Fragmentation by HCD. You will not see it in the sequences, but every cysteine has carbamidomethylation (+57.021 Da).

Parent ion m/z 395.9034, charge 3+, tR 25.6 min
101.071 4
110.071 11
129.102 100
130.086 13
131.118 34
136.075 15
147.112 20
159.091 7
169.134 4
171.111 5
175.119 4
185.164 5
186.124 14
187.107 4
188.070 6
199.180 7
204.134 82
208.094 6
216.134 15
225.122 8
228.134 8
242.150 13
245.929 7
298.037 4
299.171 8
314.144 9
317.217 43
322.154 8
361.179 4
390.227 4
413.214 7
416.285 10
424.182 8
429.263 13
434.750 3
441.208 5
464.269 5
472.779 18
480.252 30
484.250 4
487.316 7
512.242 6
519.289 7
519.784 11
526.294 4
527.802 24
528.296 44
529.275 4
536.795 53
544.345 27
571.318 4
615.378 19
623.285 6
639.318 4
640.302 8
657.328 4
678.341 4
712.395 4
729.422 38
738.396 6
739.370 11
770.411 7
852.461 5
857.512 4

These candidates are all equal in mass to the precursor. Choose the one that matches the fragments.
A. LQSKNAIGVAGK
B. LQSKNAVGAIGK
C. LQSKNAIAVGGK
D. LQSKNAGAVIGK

D

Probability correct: 99%
Ion assignments:
129.102 y(1)-H2O
204.134 y(2)
528.296 y(11)-NH3++
317.217 y(3)
729.422 y(8)
544.345 y(6)
527.802 y(11)-H2O++
147.112 y(1)
615.378 y(7)
472.779 y(10)++
216.134 int SK
186.124 y(2)-H2O
242.150 b(2)
130.086 y(1)-NH3
429.263 y(9)++
416.285 y(4)
314.144 int NAGA
299.171 int AGAV
225.122 b(2)-NH3
228.134 int GAV
487.316 y(5)
770.411 b(8)
464.269 y(10)-NH3++
852.461 b(9)-NH3
171.111 int AV
857.512 y(9)
712.395 y(8)-NH3
390.227 precursor-NH3+++
571.318 b(5)
187.107 y(2)-NH3
101.071 Imm-Q